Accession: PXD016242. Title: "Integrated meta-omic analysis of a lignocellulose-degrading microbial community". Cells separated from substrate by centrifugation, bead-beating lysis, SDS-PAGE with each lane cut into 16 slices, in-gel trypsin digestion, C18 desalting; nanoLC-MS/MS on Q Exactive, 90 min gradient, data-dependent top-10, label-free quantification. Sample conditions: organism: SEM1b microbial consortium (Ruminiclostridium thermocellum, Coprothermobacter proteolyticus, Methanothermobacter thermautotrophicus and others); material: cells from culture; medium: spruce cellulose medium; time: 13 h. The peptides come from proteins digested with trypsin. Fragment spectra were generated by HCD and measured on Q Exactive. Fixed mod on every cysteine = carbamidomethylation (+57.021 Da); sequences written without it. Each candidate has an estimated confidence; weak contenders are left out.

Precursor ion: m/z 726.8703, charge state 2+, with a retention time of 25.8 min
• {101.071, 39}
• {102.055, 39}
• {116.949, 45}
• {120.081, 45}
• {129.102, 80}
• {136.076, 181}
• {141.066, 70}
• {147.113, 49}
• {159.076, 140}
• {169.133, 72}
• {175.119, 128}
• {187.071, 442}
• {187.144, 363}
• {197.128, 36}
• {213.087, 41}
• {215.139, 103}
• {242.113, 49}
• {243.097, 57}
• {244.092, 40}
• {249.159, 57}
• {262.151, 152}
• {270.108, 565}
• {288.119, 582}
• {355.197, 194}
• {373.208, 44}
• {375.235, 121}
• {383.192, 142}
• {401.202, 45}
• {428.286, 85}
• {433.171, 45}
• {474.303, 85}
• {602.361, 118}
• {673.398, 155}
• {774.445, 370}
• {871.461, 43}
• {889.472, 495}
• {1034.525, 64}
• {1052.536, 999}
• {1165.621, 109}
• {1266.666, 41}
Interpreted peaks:
- 101.071: imm(Q)
- 102.055: imm(E)
- 136.076: imm(Y)
- 159.076: a2
- 175.119: y1
- 187.071: b2
- 187.144: internal TI-CO
- 197.128: internal TI-H2O
- 215.139: internal TI
- 262.151: y2
- 270.108: b3-H2O
- 288.119: b3
- 373.208: a4
- 375.235: y3
- 383.192: b4-H2O
- 401.202: b4
- 474.303: y4
- 602.361: y5
- 673.398: y6
- 774.445: y7
- 871.461: y8-H2O
- 889.472: y8
- 1034.525: y9-H2O
- 1052.536: y9
- 1165.621: y10
- 1266.666: y11
Proposed peptide: GETIYDTAQVLSR (confidence 99%)
Error: +0.3 ppm | Explained intensity: 86% | Backbone bonds with an ion: 11 of 12 | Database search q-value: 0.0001 | Protein: Ornithine carbamoyltransferase (Cthe_1869, A3DGL1) | Position in protein: 82-94